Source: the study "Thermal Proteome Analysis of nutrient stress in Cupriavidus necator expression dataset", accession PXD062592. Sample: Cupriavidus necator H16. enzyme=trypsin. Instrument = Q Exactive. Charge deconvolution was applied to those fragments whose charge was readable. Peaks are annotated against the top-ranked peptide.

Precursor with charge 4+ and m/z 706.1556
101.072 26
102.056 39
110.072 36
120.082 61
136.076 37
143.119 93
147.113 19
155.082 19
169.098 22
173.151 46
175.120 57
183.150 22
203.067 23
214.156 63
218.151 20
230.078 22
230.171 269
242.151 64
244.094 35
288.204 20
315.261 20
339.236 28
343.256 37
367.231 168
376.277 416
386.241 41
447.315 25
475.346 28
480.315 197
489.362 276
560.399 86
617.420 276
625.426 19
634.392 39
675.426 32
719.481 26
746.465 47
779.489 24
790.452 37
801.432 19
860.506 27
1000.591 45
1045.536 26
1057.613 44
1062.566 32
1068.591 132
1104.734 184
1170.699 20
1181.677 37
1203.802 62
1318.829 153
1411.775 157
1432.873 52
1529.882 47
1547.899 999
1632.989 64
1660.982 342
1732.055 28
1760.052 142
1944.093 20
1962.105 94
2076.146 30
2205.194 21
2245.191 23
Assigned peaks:
376.277 → y1
489.362 → y2
560.399 → y3
617.420 → y4
746.465 → y5
860.506 → y6
1062.566 → y8
367.231 → b1
480.315 → b2
634.392 → b4
1104.734 → b6
1203.802 → b7
1318.829 → b8
1432.873 → b9
1547.899 → b10
1660.982 → b11
1760.052 → b12
1962.105 → b14
2076.146 → b15
2205.194 → b16
1045.536 → y8-NH3
1529.882 → b10-H2O
1944.093 → b14-H2O
2245.191 → b17-NH3
339.236 → a1
1632.989 → a11
1732.055 → a12
155.082 → internal PG
203.067 → internal SD
230.078 → internal DN
242.151 → internal GAL
244.094 → internal NE
625.426 → internal PGIK(tmt)
102.056 → Imm-E
110.072 → Imm-H
230.171 → whole tag
First choice: (tmt)-HLPGIK(tmt)VDNDLVSDNEGALK(tmt), 0.99
Modified residues: a TMT 6/10/11-plex tag on the N-terminus, a TMT 6/10/11-plex tag on K6 and a TMT 6/10/11-plex tag on K20
Elemental formula: C116[13C]12H212N29[15N]3O38
Error: -0.7 ppm
Species: Cupriavidus necator
Residues whose order the peaks leave open: P3-G4, I5-K6, S13-D14